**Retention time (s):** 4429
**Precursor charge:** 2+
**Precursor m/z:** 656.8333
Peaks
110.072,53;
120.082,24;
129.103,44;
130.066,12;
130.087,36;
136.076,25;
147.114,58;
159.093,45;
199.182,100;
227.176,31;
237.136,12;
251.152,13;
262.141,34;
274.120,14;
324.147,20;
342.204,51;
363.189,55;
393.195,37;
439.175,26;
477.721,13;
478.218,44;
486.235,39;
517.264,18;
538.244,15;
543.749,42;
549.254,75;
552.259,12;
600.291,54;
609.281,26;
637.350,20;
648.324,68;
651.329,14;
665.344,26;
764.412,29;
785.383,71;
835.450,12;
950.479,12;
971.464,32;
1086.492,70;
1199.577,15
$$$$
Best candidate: ILDWHVAN(deam)TDK
Estimated confidence: confident, 99%
Modified residues: deamidation on N8 | Intensity explained: 91% | Source protein: Transaldolase (TALDO1, P37837) | Position in protein: 193-203 | Taxon: Homo sapiens | Residues the ladder does not order: none
Fragment matches:
110.072	immonium H
129.103	y1-H2O
130.087	y1-NH3
147.114	y1
159.093	immonium W
199.182	a2
227.176	b2
237.136	internal HV
262.141	y2
324.147	internal WH
342.204	b3
363.189	y3
393.195	y7^2
439.175	internal DWH
477.721	y8-NH3^2
478.218	y4
486.235	y8^2
517.264	b9-H2O^2
538.244	internal DWHV
543.749	y9^2
549.254	y5
552.259	internal LDWH
600.291	y10^2
637.350	a5
648.324	y6
665.344	b5
764.412	b6
785.383	y7
835.450	b7
950.479	b8
971.464	y8
1086.492	y9
1199.577	y10

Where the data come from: Species: Homo sapiens. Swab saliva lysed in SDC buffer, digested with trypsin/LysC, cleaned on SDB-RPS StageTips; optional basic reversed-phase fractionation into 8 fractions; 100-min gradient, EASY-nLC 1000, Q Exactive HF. Experimental condition: material: saliva; clinical group: healthy; fraction: 5. Digestion of the proteins employed trypsin. Fragmentation was carried out by HCD.